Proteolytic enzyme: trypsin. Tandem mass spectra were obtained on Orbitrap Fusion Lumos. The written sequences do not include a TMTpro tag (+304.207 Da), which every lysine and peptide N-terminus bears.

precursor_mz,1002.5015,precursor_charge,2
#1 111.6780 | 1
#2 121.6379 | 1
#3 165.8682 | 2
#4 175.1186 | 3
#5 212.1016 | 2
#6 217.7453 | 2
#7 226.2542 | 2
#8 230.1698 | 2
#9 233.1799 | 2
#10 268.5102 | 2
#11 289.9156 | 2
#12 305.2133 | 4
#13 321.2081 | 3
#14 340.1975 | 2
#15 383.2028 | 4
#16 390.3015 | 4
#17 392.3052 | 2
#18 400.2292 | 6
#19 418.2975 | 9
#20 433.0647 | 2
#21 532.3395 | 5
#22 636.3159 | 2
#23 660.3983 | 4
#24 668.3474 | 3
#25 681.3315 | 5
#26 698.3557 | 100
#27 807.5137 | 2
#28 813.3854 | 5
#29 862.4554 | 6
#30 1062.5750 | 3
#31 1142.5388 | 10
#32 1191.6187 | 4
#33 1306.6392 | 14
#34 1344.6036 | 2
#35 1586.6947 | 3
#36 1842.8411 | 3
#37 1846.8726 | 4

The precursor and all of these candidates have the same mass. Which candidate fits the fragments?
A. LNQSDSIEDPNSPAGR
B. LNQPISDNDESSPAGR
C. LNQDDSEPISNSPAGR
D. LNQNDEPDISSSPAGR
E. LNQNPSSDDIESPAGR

A fits best.

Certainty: 0.99
Assignments: y1 (175.12), y4 (400.23), y7 (698.36), y8 (813.39), y11 (1142.54), y13 (1344.60), y15 (1586.69), b1 (418.30), b2 (532.34), b3 (660.40), b5 (862.46), b7 (1062.58), b8 (1191.62), b9 (1306.64), y4-NH3 (383.20), y7-NH3 (681.33), a1 (390.30), internal PN (212.10), tag ion (305.21)